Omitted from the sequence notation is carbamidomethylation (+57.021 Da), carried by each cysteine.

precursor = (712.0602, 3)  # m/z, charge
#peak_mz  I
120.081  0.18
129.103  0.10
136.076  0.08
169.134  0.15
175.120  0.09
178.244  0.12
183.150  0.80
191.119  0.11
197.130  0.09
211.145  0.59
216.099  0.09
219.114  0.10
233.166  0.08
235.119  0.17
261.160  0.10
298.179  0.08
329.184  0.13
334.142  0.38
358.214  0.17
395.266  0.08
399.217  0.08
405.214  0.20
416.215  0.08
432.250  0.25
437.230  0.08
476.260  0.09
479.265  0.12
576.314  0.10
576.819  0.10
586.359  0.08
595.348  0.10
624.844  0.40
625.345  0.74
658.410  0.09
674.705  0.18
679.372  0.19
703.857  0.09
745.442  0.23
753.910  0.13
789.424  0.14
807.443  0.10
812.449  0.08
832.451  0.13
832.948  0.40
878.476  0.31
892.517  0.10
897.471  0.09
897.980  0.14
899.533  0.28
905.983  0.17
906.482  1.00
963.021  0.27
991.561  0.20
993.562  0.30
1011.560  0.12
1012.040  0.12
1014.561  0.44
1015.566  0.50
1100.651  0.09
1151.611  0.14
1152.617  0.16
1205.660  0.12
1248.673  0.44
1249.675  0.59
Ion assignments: imm F 120.081 | y1 175.120 | a2 183.150 | b2 211.145 | internal-ASG 216.099 | internal-ASGL 329.184 | internal-PIF 358.214 | y10²⁺ 576.314 | y10²⁺ iso1 576.819 | y5 586.359 | y11²⁺ 624.844 | y16²⁺ 832.451 | y17-NH3²⁺ 897.471 | y17-NH3²⁺ iso1 897.980 | y8 899.533 | y17²⁺ 905.983 | y9 1014.561 | y9 iso1 1015.566 | y10 1151.611 | y10 iso1 1152.617 | y11 1248.673 | y11 iso1 1249.675
Interpretation: IPIFSASGLPHN[+0.9840]EIAAQIVR - 90%
PTMs: deamidation on N12
Molecular formula: C97H156N26O28
Calculated monoisotopic mass: 2133.1582 Da
Precursor error: +0.2 ppm
Intensity explained: 43%
Bonds covered: 9 of 19
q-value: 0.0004
Protein match: V-type proton ATPase subunit B 1 (vha-12, Q19626)
Species: Caenorhabditis elegans

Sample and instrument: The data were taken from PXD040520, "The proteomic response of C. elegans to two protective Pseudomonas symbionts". The sample under study is from Caenorhabditis elegans. Sample details: material: whole body; genotype: wild type; treatment: Pseudomonas lurida MYb11; time: 12 h post L4 (young adult); medium: peptone-free medium plates. Cleavage enzyme: trypsin. Run on Orbitrap Fusion Lumos, fragmented with HCD.